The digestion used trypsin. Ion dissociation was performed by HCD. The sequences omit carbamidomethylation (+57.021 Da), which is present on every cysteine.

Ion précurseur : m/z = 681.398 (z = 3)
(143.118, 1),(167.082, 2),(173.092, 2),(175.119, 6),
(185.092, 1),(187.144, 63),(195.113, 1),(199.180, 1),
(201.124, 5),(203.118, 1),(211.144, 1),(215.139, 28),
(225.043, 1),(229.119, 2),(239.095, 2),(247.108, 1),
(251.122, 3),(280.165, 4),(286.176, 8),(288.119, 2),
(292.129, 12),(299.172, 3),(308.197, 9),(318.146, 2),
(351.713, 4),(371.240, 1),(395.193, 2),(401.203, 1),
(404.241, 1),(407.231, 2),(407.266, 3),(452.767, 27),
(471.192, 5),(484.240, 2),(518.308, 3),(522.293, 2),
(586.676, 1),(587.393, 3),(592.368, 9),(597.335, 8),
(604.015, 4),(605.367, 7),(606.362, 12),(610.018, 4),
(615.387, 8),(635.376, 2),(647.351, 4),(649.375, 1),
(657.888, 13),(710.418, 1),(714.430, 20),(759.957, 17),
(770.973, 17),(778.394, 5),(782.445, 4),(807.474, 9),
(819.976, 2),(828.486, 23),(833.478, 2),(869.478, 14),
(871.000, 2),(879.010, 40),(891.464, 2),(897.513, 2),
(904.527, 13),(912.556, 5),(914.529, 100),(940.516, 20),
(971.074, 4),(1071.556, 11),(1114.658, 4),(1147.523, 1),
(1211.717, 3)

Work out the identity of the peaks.
175.119  y1
592.368  y10^2
657.888  y11^2
714.430  y12^2
770.973  y13^2
828.486  y14^2
879.010  y15^2
914.529  y16^2
610.018  y16^3
971.074  y17^2
215.139  b2
286.176  b3
649.375  y11-NH3^2
819.976  y14-NH3^2
484.240  b5-H2O
187.144  a2
173.092  int(AT)
201.124  int(DI-CO)
229.119  int(DI)
288.119  int(ATD)
401.203  int(LATD)

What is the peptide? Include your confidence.
* TLATDILMGVLKEVVRQR - 99%